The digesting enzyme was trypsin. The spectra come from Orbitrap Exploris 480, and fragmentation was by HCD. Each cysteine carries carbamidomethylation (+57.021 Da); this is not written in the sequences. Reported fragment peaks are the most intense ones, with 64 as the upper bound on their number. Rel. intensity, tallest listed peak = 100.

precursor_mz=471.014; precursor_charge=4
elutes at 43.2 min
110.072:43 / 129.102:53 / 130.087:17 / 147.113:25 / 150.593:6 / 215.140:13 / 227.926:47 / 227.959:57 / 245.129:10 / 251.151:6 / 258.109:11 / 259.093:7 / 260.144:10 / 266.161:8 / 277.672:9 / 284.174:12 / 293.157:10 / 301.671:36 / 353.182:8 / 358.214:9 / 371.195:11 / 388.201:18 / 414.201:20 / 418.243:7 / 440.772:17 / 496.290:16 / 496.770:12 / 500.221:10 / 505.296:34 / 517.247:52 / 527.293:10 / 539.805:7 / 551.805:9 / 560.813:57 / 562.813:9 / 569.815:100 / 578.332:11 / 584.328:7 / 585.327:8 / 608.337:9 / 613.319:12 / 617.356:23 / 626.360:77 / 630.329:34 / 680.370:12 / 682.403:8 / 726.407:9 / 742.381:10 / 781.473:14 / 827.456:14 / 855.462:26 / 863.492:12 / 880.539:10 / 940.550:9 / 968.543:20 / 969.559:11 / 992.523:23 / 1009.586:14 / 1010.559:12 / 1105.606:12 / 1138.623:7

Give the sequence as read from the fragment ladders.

The 4+ precursor ion, m/z 471.014, has neutral mass 1880.027 Da.

The y ions, taken from the C-terminus, build up from water plus a proton (19.018):
y1 147.113: +128.095 = K
y2 284.174: +137.061 = H
y(n) 682.403: +398.229 = a gap that this step does not resolve
y(n) 781.473: +99.070 = V
y(n) 880.539: +99.066 = V
y(n) 1009.586: +129.047 = E
y(n) 1138.623: +129.037 = E
MH+ minus the last y ion: 742.41 = a gap that this step does not resolve

b series (read from the N-terminus; start 1.007, a proton):
b2 260.144: +259.137 = a gap that fits K + M (order open)
b3 388.201: +128.057 = Q
b4 517.247: +129.046 = E
b5 630.329: +113.082 = L/I

From b 630.329, y 1138.623 and the neutral mass: 113.09 = L/I

Partial sequence: <259.137>QELLEEVV<398.229>HK. Read L as L or I.

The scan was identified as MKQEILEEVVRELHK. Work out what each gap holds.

The gap of 259.137 is MK, calculated 259.135.
The gap of 398.229 is REL, calculated 398.228.
Peptide mass: 1880.019 Da (calculated).

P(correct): 99%
Peak identities: 147.113 y1; 284.174 y2; 682.403 y5; 781.473 y6; 880.539 y7; 440.772 y7^2; 1009.586 y8; 505.296 y8^2; 1138.623 y9; 569.815 y9^2; 626.360 y10^2; 260.144 b2; 388.201 b3; 517.247 b4; 630.329 b5; 129.102 y1-H2O; 130.087 y1-NH3; 266.161 y2-H2O; 496.290 y8-H2O^2; 560.813 y9-H2O^2; 617.356 y10-H2O^2; 500.221 b4-NH3; 251.151 int(LH); 258.109 int(QE); 259.093 int(EE); 353.182 int(QEI-H2O); 371.195 int(QEI); 110.072 Imm-H